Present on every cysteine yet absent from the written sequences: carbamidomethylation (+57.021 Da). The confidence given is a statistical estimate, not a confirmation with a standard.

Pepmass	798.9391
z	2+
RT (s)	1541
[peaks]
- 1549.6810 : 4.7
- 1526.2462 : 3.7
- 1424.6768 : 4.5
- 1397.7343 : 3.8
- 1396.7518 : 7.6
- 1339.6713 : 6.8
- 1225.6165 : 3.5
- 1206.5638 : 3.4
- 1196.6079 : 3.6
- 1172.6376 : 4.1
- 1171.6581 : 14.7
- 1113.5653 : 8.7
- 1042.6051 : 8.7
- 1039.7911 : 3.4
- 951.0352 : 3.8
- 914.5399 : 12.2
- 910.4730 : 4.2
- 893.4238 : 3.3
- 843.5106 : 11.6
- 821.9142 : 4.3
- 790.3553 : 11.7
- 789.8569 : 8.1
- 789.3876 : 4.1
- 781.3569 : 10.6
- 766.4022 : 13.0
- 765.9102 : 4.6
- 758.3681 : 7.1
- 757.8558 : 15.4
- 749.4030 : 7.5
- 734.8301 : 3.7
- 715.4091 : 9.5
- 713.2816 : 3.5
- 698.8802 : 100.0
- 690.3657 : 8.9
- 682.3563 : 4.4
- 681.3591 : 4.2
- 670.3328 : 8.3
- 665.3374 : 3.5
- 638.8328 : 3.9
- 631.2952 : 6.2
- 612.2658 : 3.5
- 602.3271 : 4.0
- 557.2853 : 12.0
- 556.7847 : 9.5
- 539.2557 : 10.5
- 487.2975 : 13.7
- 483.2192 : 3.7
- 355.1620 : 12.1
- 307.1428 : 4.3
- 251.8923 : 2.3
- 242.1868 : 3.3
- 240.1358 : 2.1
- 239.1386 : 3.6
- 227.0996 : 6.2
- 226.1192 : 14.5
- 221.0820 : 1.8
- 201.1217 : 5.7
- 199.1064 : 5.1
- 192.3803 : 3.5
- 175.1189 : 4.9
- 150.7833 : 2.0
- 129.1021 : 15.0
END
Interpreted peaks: 175.12 (y1+ +R) | 487.30 (y4+ +AQL) | 602.33 (y5+ +D) | 715.41 (y6+ +L) | 843.51 (y7+ +K) | 914.54 (y8+ +A) | 1042.61 (y9+ +Q) | 1396.75 (y12+ +PQE) | 698.88 (y12++) | 749.40 (y13++ +T) | 201.12 (b2+ +VT) | 690.37 (y12-NH3++) | 199.11 (internal-TP) | 226.12 (internal-PQ) | 242.19 (internal-KL) | 355.16 (internal-PQE) | 483.22 (internal-PQEQ) | 682.36 (internal-PQEQAK)
Proposed peptide: VTPQEQAKLDAQLR
Probability: 99%
Calculated monoisotopic mass: 1595.8631 Da; Explained intensity: 47%; Bonds covered: 9 of 13; Stretches of unproven order: P3-E5, A11-L13

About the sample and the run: Sample details: run type: standard. Method used for fragmentation: HCD. The sample consists of synthetic peptides.